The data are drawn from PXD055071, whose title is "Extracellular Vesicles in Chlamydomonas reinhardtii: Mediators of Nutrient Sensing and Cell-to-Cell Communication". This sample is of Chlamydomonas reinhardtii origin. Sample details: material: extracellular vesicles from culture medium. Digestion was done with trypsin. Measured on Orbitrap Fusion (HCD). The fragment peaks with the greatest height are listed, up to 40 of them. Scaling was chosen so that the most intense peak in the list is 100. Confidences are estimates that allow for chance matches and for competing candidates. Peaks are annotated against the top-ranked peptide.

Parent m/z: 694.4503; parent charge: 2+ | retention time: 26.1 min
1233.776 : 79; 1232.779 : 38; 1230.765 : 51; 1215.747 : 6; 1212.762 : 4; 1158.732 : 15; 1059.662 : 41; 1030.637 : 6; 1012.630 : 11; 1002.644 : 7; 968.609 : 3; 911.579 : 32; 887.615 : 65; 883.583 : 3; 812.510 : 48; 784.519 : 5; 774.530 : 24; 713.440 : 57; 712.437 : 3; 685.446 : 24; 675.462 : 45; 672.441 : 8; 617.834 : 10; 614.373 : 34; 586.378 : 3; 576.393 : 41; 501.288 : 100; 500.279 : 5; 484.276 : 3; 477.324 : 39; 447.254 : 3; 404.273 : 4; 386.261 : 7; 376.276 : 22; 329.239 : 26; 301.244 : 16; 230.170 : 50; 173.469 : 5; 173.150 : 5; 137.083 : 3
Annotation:
ion	m/z
y1+ +K[+229.1629]	376.276
y2+ +T	477.324
y3+ +V	576.393
y4+ +V	675.462
y5+ +V	774.530
y6+ +L	887.615
y7+ +D	1002.644
y8+ +G	1059.662
b1+ +[+229.1629]-V	329.239
b2+ +G	386.261
b3+ +D	501.288
b4+ +L	614.373
b5+ +V	713.440
b6+ +V	812.510
b7+ +V	911.579
b8+ +T	1012.630
a1+	301.244
a4+	586.378
a6+	784.519
a7+	883.583
precursor-H2O++	685.446
intact tag	230.170
Best hit: [+229.1629]-VGDLVVVTK[+229.1629], probability 99%
Modified residues: a TMT 6/10/11-plex tag on the N-terminus and a TMT 6/10/11-plex tag on K9; Chemical formula: C58[13C]8H116N12[15N]2O17; Monoisotopic mass: 1386.8852 Da; Error: +0.6 ppm; Explained intensity: 74%; Protein: Phospholipid-transporting ATPase (CHLRE_12g536000v5, A0A2K3D560); Position in protein: 143-151; Organism: Chlamydomonas reinhardtii; Observed mass: 1386.886 Da